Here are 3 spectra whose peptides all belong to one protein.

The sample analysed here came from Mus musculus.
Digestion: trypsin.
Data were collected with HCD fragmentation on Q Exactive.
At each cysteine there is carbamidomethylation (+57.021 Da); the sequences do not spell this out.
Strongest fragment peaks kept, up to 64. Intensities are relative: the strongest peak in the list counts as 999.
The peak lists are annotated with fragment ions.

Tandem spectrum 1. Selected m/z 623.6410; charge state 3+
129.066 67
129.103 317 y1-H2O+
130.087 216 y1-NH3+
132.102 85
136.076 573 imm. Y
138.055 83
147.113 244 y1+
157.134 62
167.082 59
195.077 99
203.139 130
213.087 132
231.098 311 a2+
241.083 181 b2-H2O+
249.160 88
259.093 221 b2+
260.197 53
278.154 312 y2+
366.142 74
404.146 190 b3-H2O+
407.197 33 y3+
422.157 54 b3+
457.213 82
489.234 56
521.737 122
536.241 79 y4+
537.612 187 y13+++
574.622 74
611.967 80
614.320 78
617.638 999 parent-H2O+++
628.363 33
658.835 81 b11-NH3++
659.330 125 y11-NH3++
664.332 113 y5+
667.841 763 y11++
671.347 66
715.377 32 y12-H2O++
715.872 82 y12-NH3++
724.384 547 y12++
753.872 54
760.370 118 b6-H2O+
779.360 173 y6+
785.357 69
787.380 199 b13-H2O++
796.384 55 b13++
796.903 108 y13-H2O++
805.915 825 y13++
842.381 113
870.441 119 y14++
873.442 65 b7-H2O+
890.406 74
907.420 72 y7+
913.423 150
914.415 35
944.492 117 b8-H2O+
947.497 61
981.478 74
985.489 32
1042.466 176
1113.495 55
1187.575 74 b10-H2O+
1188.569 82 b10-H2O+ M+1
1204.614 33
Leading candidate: EEYISRLAQDKEEMK
Reliability: 99%

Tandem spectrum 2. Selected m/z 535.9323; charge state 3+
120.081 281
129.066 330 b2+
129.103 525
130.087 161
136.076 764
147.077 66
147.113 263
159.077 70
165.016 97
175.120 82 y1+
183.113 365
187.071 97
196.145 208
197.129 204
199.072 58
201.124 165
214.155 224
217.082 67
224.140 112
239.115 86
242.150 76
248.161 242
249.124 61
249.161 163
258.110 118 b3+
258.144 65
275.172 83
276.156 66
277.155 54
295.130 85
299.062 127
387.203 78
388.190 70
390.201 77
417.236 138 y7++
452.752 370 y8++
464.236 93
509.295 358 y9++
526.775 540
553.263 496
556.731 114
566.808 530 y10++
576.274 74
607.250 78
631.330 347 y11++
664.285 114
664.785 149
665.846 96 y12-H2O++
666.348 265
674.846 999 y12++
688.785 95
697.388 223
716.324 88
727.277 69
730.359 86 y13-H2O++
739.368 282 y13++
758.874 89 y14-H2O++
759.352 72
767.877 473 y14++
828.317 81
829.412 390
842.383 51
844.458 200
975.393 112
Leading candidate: AGESEDLASRLQSSR
Reliability: 99%

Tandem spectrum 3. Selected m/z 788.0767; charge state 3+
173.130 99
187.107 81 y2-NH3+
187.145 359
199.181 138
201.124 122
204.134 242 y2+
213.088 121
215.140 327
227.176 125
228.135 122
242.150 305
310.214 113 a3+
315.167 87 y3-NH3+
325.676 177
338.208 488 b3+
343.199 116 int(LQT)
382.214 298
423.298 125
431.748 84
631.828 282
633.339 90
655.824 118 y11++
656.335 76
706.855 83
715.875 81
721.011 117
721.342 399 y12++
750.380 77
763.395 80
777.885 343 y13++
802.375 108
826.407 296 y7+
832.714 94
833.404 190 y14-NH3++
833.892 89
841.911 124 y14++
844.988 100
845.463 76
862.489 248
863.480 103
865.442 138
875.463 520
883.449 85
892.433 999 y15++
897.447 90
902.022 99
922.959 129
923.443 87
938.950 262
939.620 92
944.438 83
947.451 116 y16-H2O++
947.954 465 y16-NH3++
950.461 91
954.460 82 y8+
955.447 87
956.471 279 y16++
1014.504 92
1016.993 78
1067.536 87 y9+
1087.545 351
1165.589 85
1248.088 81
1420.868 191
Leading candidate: (pyro)-QLLLQTQLMDQLQHEEVQGK
Reliability: 99%

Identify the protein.
Golgin subfamily A member 2 (Golga2, Q921M4).

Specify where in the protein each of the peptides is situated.
AGESEDLASRLQSSR (248-262), QLLLQTQLMDQLQHEEVQGK (646-665), EEYISRLAQDKEEMK (862-876).

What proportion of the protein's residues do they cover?
Of the 999 residues in the protein, the peptides cover 50, or 5%.